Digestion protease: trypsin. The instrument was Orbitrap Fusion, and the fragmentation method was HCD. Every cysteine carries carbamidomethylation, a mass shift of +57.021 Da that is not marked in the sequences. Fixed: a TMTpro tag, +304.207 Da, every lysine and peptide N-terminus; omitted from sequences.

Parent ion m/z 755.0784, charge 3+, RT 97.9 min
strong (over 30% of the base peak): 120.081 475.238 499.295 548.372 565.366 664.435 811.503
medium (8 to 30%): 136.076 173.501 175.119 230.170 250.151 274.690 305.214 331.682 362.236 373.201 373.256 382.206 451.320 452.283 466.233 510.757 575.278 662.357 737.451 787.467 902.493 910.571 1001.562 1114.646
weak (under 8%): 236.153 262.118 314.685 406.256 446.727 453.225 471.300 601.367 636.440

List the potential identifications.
{"FLVFVANFDENDPK": "secure, 99%"}

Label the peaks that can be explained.
451.320 = y1; 548.372 = y2; 274.690 = y2(2+); 452.283 = b1; 565.366 = b2; 664.435 = b3; 811.503 = b4; 910.571 = b5; 636.440 = a3; 262.118 = internal NF; 120.081 = imm F; 305.214 = whole tag
Further peaks fit a co-eluting peptide: GHYTEGAELVDSVLDVVR [z=3] - 175.119 = y1; 373.256 = y3; 499.295 = b2; 601.367 = y5; 662.357 = b3; 787.467 = y7; 902.493 = y8; 1001.562 = y9; 1114.646 = y10